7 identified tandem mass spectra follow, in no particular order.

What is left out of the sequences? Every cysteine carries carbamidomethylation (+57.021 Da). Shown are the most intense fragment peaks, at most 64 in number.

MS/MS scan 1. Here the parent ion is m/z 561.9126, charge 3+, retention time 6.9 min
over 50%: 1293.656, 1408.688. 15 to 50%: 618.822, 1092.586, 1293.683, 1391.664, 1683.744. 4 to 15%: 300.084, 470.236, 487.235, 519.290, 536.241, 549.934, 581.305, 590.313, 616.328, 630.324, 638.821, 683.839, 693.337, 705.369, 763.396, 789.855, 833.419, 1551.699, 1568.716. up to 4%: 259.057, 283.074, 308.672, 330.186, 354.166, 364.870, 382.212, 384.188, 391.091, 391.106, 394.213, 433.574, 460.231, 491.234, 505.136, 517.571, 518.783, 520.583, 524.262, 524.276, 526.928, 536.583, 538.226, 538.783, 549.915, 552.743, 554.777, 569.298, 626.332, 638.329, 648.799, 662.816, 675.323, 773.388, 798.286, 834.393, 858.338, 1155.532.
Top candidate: DCDGGSGGKSFGGGGGRR, 90%
Peak labels: y7²⁺ 308.672, y8²⁺ 382.212, b3 391.091, y16³⁺ 470.236, b5 505.136, y13-H2O²⁺ 581.305, y13²⁺ 590.313, y7 616.328, y14²⁺ 618.822, y15-H2O²⁺ 638.329, y15-NH3²⁺ 638.821, y8 763.396, y9-NH3 833.419, y12 1092.586, y15 1293.656, y16-NH3 1391.664, y16 1408.688, y17-NH3 1551.699, y17 1568.716, precursor 1683.744

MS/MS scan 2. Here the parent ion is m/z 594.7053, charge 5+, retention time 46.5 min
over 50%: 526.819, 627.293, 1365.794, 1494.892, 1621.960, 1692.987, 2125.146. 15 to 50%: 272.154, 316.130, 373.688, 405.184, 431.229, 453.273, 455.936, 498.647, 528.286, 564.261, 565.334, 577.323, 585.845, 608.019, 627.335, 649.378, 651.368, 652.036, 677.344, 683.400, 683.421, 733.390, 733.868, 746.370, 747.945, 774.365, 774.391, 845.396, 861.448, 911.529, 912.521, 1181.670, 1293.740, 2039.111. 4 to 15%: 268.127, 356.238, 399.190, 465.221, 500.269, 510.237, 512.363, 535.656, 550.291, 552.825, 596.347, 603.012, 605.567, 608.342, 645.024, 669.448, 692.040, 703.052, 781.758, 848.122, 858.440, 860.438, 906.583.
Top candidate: GFGHVEFASSEEAQKALEFHGRPLLGR, 90%
Peak labels: y6²⁺ 356.238, b4 399.190, y8²⁺ 453.273, y12³⁺ 455.936, b10²⁺ 510.237, y9²⁺ 526.819, y16³⁺ 608.019, b6 627.293, y12²⁺ 683.400, a7 746.370, b7 774.365, y21³⁺ 781.758, b8 845.396, y16²⁺ 911.529, y10 1181.670, y12 1365.794, y14 1621.960, y15 1692.987, y19 2125.146

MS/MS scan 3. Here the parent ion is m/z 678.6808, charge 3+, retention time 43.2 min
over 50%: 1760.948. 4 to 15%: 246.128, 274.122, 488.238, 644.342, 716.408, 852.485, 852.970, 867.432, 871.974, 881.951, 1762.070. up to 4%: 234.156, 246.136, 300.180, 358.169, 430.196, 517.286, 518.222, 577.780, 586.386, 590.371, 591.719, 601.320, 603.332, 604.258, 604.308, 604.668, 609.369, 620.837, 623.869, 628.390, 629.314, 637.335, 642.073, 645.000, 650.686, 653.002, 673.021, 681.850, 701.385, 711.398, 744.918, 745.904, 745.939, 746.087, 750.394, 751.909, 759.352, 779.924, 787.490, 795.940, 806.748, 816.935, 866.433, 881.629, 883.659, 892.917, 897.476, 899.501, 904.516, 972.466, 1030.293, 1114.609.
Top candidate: SWGGGTGWIVEDAKDKISK, 90%
Peak labels: a2 246.128, b2 274.122, y9²⁺ 517.286, precursor-NH3³⁺ 673.021, y12²⁺ 716.408, y13²⁺ 744.918, y17-H2O²⁺ 871.974, y8 904.516, y10-H2O 1114.609, y17 1760.948

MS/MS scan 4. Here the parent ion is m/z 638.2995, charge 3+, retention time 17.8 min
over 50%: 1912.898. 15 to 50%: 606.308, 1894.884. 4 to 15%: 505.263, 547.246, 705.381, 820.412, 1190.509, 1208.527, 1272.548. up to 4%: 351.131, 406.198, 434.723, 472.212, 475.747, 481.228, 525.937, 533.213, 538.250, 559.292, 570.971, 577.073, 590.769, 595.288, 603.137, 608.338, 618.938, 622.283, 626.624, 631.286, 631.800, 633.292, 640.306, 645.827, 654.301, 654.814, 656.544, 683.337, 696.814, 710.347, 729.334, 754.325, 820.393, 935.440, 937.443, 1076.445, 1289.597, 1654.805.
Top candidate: EEAKKDNYDDVTVCAR, 90%
Peak labels: y3 406.198, b8-NH3²⁺ 481.228, y4 505.263, b9-H2O²⁺ 538.250, b9²⁺ 547.246, y15³⁺ 595.288, y5 606.308, b11²⁺ 654.301, b6-H2O 683.337, y6 705.381, y7 820.412, y8 935.440, b10-H2O 1190.509, b10 1208.527, b11-H2O 1289.597, y14 1654.805, precursor 1912.898

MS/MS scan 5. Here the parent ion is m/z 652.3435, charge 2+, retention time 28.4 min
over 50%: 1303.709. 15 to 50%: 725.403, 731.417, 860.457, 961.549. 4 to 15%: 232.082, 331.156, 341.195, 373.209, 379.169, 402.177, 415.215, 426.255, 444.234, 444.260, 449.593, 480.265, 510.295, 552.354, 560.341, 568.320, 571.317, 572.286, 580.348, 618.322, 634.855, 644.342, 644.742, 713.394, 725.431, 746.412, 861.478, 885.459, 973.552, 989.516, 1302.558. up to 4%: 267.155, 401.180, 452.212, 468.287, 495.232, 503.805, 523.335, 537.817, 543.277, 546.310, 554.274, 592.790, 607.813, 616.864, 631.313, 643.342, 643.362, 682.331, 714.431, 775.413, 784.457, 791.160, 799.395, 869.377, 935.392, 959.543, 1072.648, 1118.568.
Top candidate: ACIVFPDKPEK, 90%
Peak labels: y3 373.209, b4 444.234, y8²⁺ 480.265, y10-H2O²⁺ 607.813, precursor-H2O²⁺ 643.342, y6 713.394, y7 860.457, y8 959.543

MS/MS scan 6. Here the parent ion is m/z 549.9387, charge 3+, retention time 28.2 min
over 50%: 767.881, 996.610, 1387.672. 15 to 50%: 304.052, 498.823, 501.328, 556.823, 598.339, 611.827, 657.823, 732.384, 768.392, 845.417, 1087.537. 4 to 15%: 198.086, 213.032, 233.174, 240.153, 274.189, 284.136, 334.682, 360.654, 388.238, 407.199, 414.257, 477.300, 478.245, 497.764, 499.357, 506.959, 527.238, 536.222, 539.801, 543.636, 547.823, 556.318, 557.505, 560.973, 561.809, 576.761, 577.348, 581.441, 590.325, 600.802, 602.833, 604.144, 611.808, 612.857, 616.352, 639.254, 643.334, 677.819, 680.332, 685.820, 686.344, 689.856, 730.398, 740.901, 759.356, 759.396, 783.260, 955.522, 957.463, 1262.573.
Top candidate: LFGDKNQDNDLNVR, 90%
Peak labels: y2 274.189, y3 388.238, y8-H2O²⁺ 478.245, y4 501.328, y5-H2O 598.339, y5 616.352, y12-NH3²⁺ 685.820, y6 730.398, y13-NH3²⁺ 759.356, y13²⁺ 767.881, y7 845.417, y9 1087.537, y12 1387.672

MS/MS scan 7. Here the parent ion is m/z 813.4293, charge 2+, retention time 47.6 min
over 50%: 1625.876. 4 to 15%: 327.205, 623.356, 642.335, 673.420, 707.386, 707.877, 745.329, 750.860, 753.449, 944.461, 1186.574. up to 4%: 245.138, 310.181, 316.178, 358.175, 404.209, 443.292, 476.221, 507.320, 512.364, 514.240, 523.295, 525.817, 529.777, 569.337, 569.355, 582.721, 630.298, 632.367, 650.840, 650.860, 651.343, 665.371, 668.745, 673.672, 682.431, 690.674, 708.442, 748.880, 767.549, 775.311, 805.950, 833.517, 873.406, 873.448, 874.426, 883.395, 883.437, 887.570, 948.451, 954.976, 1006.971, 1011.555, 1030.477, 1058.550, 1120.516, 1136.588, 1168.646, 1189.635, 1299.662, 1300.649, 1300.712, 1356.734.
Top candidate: NVLLELAKDEYYR, 99%
Peak labels: b3-NH3 310.181, b3 327.205, b5 569.337, y4 630.298, b6 682.431, y5 745.329, b7 753.449, y6 873.406, y7 944.461, y9 1186.574, y10 1299.662

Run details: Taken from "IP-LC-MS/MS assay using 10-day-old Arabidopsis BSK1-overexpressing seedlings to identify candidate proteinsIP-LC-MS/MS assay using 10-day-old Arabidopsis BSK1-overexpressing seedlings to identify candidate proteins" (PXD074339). The sample material stems from Arabidopsis thaliana. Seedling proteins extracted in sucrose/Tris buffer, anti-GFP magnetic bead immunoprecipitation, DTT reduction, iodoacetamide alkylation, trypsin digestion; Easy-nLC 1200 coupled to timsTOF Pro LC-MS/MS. Recorded for this sample: material: seedlings; time: 10 days; extract: anti-GFP immunoprecipitation. Proteins were cut into peptides with trypsin. Instrument: timsTOF Pro; fragmentation: CID.